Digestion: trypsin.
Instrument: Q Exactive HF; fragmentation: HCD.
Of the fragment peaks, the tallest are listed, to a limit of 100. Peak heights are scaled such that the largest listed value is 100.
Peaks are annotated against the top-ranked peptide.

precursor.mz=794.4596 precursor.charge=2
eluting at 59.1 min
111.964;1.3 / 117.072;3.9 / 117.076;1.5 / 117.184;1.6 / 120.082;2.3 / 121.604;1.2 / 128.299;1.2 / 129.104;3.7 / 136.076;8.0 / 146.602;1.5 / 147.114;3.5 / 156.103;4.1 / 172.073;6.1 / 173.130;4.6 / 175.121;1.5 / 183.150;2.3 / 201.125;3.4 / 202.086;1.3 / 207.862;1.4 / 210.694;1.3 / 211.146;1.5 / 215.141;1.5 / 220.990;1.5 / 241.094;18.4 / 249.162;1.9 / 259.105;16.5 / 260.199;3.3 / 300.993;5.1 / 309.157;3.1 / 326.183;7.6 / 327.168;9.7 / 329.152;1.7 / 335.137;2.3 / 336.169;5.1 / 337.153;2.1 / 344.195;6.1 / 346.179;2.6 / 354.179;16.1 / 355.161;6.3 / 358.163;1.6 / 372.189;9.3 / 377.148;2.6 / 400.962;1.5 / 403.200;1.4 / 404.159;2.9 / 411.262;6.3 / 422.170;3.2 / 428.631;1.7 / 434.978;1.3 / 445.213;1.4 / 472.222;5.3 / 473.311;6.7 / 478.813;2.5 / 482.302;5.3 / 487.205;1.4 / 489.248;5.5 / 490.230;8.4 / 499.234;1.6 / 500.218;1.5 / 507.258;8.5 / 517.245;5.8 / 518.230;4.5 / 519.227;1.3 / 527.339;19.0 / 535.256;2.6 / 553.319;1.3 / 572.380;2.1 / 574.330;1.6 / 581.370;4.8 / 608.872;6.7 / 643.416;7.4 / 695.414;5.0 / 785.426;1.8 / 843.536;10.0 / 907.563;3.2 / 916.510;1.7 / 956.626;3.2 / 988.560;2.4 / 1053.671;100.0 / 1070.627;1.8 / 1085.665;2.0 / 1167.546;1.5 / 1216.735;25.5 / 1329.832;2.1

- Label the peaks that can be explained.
  147.114 y(1) | 260.199 y(2) | 473.311 y(4) | 572.380 y(5) | 643.416 y(6) | 843.536 y(7) | 956.626 y(8) | 478.813 y(8)++ | 1053.671 y(9) | 527.339 y(9)++ | 1216.735 y(10) | 608.872 y(10)++ | 1329.832 y(11) | 172.073 b(2) | 259.105 b(3) | 372.189 b(4) | 535.256 b(5) | 129.104 y(1)-H2O | 241.094 b(3)-H2O | 354.179 b(4)-H2O | 355.161 b(4)-NH3 | 517.245 b(5)-H2O | 518.230 b(5)-NH3 | 344.195 a(4) | 507.258 a(5) | 173.130 int SL-CO | 183.150 int PI-CO | 201.125 int SL | 202.086 int NS | 211.146 int PI | 411.262 int PIK(+72.02) | 482.302 int PIK(+72.02)A | 574.330 int YPIK(+72.02) | 581.370 int PIK(+72.02)AV | 695.414 int PIK(+72.02)AVN | 136.076 imm Y

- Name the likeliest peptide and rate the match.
  GNSLYPIK(+72.02)AVNVLK 0.90

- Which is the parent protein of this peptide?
  T-complex protein 1 subunit alpha (LOC113207153, A0A6J1SLI0, Frankliniella occidentalis), residues 189 to 202 (other genes whose proteins hold it: 1).

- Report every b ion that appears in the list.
  b2, b3, b4 and b5.